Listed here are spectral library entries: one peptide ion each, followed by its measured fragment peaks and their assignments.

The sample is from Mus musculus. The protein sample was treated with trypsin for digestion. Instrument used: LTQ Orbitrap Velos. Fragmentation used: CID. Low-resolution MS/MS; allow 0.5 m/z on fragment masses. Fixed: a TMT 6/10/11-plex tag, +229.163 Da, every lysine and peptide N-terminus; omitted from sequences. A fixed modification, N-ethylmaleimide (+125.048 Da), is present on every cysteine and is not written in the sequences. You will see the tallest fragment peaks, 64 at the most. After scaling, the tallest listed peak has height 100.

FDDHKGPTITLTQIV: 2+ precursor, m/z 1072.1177
- 492.23 | 17 b2
- 607.27 | 44 b3
- 608.23 | 8 b3 M+1
- 670.03 | 6
- 726.43 | 5
- 735.54 | 16 b9^2
- 744.42 | 7 b4
- 776.80 | 21
- 777.89 | 8
- 786.02 | 8
- 829.23 | 5
- 833.54 | 9 b11-18^2
- 842.51 | 16 b11^2
- 870.98 | 4
- 884.06 | 45 y14^2
- 892.92 | 15 b12^2
- 901.61 | 6
- 934.90 | 8
- 935.80 | 6
- 936.57 | 5
- 938.99 | 4
- 943.13 | 11
- 948.10 | 36 b13-18^2
- 949.09 | 11
- 957.11 | 91 b13^2
- 958.03 | 33
- 991.59 | 9
- 993.78 | 6
- 994.72 | 7
- 999.54 | 12
- 1000.60 | 5
- 1004.60 | 16
- 1005.61 | 5
- 1006.97 | 4
- 1013.56 | 100 b14^2
- 1014.48 | 28
- 1015.38 | 5
- 1016.10 | 24
- 1017.08 | 5
- 1028.39 | 4
- 1039.95 | 7
- 1041.14 | 7
- 1042.22 | 5
- 1047.32 | 11
- 1049.16 | 4
- 1050.18 | 14
- 1051.38 | 7
- 1053.87 | 6
- 1054.57 | 4
- 1063.16 | 28 precursor-18^2
- 1101.53 | 10 b5
- 1102.68 | 7 b5 M+1
- 1158.56 | 6 b6
- 1159.54 | 4 b6 M+1
- 1165.55 | 5
- 1277.49 | 5
- 1306.74 | 4
- 1399.79 | 6 y11
- 1419.87 | 4
- 1469.79 | 11 b9
- 1536.83 | 35 y12
- 1537.79 | 13 y12 M+1
- 1538.86 | 7
- 1651.92 | 12 y13
Match confidence: 99%

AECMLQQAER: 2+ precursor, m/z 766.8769
- 230.28 | 10
- 273.14 | 10 a1
- 301.31 | 16
- 358.27 | 11
- 402.32 | 10 a2
- 430.25 | 31 b2
- 486.23 | 13 y4-17
- 503.31 | 10 y4
- 515.62 | 7
- 579.77 | 20
- 614.21 | 10 y5-17
- 615.32 | 19
- 631.24 | 17 y5
- 658.26 | 38 b3
- 687.33 | 21
- 729.25 | 12
- 735.00 | 9
- 741.25 | 13
- 744.51 | 34 y6
- 745.66 | 40
- 746.65 | 15
- 747.56 | 8
- 752.09 | 27
- 753.02 | 12
- 757.95 | 55 precursor-18^2
- 758.76 | 9
- 789.30 | 73 b4
- 841.52 | 8
- 874.45 | 17
- 875.52 | 23 y7
- 902.36 | 89 b5
- 903.50 | 18 b5 M+1
- 911.20 | 9
- 919.29 | 9
- 939.86 | 8
- 970.11 | 9
- 971.28 | 8
- 1002.50 | 8
- 1003.45 | 9
- 1030.44 | 77 b6
- 1031.53 | 7 b6 M+1
- 1047.51 | 8
- 1071.25 | 17
- 1072.07 | 10
- 1073.43 | 7
- 1103.44 | 83 y8
- 1104.59 | 10 y8 M+1
- 1130.64 | 9
- 1158.47 | 51 b7
- 1159.57 | 8 b7 M+1
- 1229.51 | 34 b8
- 1232.43 | 65 y9
- 1303.46 | 39
- 1304.36 | 8
- 1330.52 | 7 a9
- 1358.52 | 100 b9
- 1359.60 | 13 b9 M+1
- 1360.51 | 20
- 1374.52 | 58
- 1375.56 | 56
- 1376.49 | 72
- 1377.53 | 71
- 1378.53 | 71
- 1379.72 | 9
Match confidence: 99%

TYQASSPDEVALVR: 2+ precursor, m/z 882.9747
- 331.21 | 13 b1
- 342.16 | 5
- 466.34 | 6 a2
- 494.28 | 19 b2
- 557.36 | 26 y5
- 594.35 | 9 a3
- 604.67 | 5
- 622.29 | 42 b3
- 623.20 | 7 b3 M+1
- 654.40 | 6
- 665.47 | 6 a4
- 686.45 | 100 y6
- 687.38 | 14 y6 M+1
- 688.34 | 5
- 689.86 | 9
- 693.35 | 36 b4
- 694.32 | 6 b4 M+1
- 762.40 | 5 b5-18
- 774.86 | 6
- 780.39 | 34 b5
- 781.41 | 6 b5 M+1
- 839.45 | 6 a6
- 849.45 | 15 b6-18
- 851.27 | 15
- 852.01 | 18
- 861.00 | 18
- 864.97 | 7
- 867.48 | 56 b6
- 868.62 | 9 b6 M+1
- 873.90 | 27 precursor-18^2
- 874.55 | 27
- 898.49 | 30 y8
- 899.48 | 9 y8 M+1
- 985.49 | 26 y9
- 986.34 | 5 y9 M+1
- 1072.52 | 49 y10
- 1073.48 | 10 y10 M+1
- 1074.48 | 6
- 1079.46 | 100 b8
- 1080.53 | 14 b8 M+1
- 1081.50 | 9
- 1143.53 | 52 y11
- 1144.51 | 11 y11 M+1
- 1145.49 | 6
- 1208.49 | 36 b9
- 1209.48 | 6 b9 M+1
- 1253.61 | 6 y12-18
- 1254.59 | 16 y12-17
- 1271.57 | 21 y12
- 1307.49 | 13 b10
- 1378.61 | 18 b11
- 1434.67 | 39 y13
- 1435.75 | 6 y13 M+1
- 1436.67 | 5
- 1491.68 | 12 b12
- 1535.68 | 13
- 1590.74 | 23 b13
- 1592.73 | 7
- 1606.76 | 10
- 1607.73 | 18
- 1608.74 | 19
- 1609.71 | 16
- 1610.75 | 20
- 1611.73 | 5
Match confidence: 99%